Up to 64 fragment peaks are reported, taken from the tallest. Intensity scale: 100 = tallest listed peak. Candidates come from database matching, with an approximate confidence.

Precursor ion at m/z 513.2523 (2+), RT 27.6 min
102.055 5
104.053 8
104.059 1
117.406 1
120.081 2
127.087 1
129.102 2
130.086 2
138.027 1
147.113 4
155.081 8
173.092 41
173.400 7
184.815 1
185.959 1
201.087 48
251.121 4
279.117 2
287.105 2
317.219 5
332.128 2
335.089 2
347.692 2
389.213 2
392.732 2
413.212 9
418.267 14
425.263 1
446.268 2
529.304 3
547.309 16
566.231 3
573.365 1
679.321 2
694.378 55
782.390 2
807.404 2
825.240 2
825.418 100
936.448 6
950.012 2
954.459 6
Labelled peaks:
| m/z | ion |
|---|---|
| 147.113 | y1 +K |
| 317.219 | y3 +GI |
| 418.267 | y4 +T |
| 547.309 | y5 +E |
| 694.378 | y6 +F |
| 347.692 | y6++ |
| 825.418 | y7 +M |
| 413.212 | y7++ |
| 954.459 | y8 +Q(+0.98) |
| 201.087 | b2 +AQ(+0.98) |
| 332.128 | b3 +M |
| 129.102 | y1-H2O |
| 130.086 | y1-NH3 |
| 807.404 | y7-H2O |
| 936.448 | y8-H2O |
| 173.092 | a2 |
| 251.121 | MF-CO internal |
| 279.117 | MF internal |
| 102.055 | E immonium |
| 104.053 | M immonium |
| 120.081 | F immonium |
Best candidate: AQ(+0.98)MFETGIK
Assignment confidence: very high, 99%
Mods: deamidation on Q2
Monoisotopic mass: 1024.4899 Da
Precursor mass error: +0.1 ppm
Organism: Ferrimicrobium acidiphilum

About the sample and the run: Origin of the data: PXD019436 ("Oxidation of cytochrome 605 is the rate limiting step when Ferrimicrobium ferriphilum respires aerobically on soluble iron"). Taxon: Ferrimicrobium acidiphilum DSM 19497. Recorded for this sample: run type: fraction series; strain: DSM 19497; material: cells; fraction: basic reverse phase fraction 06. The protease used was trypsin. Setup: Orbitrap Fusion, HCD.